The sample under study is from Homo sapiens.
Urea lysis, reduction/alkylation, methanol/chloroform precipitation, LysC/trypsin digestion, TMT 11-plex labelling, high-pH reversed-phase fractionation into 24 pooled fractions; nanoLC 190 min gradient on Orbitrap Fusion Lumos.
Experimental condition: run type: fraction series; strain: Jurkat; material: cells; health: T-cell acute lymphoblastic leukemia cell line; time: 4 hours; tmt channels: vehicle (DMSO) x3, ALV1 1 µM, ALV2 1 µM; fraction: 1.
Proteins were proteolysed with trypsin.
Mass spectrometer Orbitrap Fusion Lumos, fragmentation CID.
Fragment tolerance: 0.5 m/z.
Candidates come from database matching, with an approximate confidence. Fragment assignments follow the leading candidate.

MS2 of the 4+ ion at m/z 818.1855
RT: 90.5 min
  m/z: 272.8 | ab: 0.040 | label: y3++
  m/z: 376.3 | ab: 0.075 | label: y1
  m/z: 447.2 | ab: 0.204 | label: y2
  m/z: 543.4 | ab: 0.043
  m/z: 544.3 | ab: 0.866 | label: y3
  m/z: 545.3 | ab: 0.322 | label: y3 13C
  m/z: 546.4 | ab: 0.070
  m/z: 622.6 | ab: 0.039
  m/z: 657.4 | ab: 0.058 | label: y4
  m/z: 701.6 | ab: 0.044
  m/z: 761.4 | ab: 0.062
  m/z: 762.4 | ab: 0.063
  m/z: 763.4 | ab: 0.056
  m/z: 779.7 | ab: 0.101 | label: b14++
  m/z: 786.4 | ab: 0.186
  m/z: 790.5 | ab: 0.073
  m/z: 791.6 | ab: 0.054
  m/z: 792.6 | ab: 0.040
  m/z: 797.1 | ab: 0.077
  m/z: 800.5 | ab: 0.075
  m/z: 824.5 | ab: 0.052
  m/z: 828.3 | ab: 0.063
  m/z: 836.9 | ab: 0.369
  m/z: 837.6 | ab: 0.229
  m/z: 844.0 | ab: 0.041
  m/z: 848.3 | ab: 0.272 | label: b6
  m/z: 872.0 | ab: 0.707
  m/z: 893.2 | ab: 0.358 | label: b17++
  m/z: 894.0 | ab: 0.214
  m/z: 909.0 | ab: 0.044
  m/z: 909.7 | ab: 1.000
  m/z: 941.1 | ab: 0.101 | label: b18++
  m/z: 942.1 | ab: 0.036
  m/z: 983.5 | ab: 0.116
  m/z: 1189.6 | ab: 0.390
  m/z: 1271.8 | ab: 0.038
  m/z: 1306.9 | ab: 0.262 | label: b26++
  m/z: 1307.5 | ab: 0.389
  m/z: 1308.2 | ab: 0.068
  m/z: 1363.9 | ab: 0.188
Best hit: [TMT6plex]-HAPSPEPAVQGTGVAGVPEESGDAAAIPAK[TMT6plex] as its M+1 isotope
Posterior probability: 0.60
Also possible: [TMT6plex]-HAPSPEPAVQ[Deamidated]GTGVAGVPEESGDAAAIPAK[TMT6plex] (confidence 0.20); [TMT6plex]-LSNQGDQK[TMT6plex]GSTYSRHNEFSEVAK[TMT6plex] (confidence 0.05)